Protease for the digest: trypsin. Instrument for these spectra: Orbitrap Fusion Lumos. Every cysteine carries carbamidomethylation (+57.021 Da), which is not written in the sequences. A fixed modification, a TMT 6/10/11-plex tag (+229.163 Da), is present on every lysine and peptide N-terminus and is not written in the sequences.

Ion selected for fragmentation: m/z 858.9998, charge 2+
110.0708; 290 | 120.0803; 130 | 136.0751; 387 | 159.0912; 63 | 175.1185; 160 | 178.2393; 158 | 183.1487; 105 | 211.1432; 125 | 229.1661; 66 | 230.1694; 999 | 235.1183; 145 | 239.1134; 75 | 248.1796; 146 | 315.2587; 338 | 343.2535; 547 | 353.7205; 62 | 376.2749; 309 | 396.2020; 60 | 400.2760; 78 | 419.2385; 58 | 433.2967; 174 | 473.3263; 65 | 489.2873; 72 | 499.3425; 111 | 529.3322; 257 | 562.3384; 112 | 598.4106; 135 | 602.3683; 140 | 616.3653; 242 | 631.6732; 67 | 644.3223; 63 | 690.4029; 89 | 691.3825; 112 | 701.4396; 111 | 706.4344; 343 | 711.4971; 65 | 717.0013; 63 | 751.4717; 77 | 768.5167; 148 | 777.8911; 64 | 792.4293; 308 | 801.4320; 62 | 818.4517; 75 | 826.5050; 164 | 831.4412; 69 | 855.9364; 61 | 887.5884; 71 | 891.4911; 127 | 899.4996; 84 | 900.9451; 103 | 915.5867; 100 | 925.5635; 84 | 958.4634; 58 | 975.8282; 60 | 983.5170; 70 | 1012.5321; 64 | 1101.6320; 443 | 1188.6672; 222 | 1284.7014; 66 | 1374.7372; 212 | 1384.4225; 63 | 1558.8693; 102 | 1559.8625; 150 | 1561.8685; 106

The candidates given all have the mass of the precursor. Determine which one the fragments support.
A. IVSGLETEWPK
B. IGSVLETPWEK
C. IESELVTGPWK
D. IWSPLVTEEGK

IWSPLVTEEGK, candidate D. b and y ions with a match: 5 for A, 4 for B, 3 for C and 15 for D.

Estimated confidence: 99%
Annotated peaks: tag ion at 230.1694 | b1 at 343.2535 | y8 at 1101.6320 | a1 at 315.2587 | y1 at 376.2749 | y5 at 792.4293 | b2 at 529.3322 | b3 at 616.3653 | y9 at 1188.6672 | y10 at 1374.7372 | y2 at 433.2967 | b5 at 826.5050 | y6 at 891.4911 | y3 at 562.3384 | y4 at 691.3825 | b6 at 925.5635 | b9 at 1284.7014 | immonium W at 159.0912